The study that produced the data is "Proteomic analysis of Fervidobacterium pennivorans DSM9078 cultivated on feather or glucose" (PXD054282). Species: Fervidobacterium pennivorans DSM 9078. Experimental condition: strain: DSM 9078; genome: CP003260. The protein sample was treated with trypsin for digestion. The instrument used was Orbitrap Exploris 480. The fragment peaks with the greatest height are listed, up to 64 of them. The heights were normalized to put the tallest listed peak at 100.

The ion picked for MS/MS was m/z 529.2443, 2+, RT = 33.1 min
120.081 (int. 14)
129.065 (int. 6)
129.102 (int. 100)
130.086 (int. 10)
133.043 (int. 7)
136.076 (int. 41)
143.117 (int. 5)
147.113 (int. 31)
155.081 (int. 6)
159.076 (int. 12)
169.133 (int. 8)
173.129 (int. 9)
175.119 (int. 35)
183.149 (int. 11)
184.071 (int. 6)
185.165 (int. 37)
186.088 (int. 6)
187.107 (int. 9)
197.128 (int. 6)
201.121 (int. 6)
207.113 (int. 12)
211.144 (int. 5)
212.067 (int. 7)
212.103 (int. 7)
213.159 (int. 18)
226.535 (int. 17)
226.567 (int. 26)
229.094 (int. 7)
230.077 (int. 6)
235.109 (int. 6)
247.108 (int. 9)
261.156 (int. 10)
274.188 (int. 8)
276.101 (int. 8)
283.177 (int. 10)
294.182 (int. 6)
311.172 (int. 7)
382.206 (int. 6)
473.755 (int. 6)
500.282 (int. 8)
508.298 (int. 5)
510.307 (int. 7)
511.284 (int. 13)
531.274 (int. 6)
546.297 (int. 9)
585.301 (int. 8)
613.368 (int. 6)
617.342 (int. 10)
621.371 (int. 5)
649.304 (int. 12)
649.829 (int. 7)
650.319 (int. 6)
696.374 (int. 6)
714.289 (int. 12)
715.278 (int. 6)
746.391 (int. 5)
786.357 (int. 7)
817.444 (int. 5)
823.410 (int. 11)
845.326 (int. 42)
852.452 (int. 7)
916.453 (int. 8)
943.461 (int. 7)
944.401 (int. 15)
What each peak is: 175.12 y1 +R, 714.29 y5, 845.33 y6 +M, 944.40 y7 +V, 213.16 b2 +IV, 185.17 a2, 133.04 imm C(cam), 136.08 imm Y
Hits:
1. IVMSC[Carbamidomethyl]YER: 0.95
Modifications: carbamidomethylation on C5; Calculated mass: 1056.4732 Da; Error: +0.8 ppm; Bonds covered: 4 of 7; Stretches of unproven order: S4-E7